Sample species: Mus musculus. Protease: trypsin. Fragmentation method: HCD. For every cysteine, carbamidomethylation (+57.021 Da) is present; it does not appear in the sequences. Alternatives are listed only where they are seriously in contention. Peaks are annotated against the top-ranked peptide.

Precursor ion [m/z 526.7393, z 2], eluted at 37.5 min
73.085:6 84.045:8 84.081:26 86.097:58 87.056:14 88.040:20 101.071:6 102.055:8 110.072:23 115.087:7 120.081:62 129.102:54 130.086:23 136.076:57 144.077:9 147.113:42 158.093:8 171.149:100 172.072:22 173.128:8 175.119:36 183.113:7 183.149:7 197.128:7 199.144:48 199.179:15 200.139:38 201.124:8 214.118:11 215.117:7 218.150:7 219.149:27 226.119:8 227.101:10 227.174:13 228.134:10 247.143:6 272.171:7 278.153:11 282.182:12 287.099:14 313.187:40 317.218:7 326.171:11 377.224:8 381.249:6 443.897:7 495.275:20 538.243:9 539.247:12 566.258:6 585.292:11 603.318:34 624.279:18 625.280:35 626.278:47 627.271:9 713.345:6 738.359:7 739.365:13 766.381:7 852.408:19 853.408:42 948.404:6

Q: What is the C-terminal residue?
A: Lysine, written K.

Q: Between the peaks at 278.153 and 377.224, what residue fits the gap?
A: The step is 99.071; valine (V) has residue mass 99.068 and matches it.

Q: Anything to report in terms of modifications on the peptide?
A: No modification to report.

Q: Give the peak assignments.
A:
147.113: y1
278.153: y2
377.224: y3
603.318: y5
766.381: y6
172.072: b2
287.099: b3
129.102: y1-H2O
130.086: y1-NH3
87.056: a1
144.077: a2
84.045: imm E-H2O
84.081: imm K-NH3
88.040: imm D
102.055: imm E
136.076: imm Y

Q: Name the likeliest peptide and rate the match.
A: NGDYPEVMK
Conf.: 99%

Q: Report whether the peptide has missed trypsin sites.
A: No, none.

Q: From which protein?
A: Lactase/phlorizin hydrolase (Lct, F8VPT3), residues 1639 to 1647.

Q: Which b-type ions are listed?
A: b2 and b3.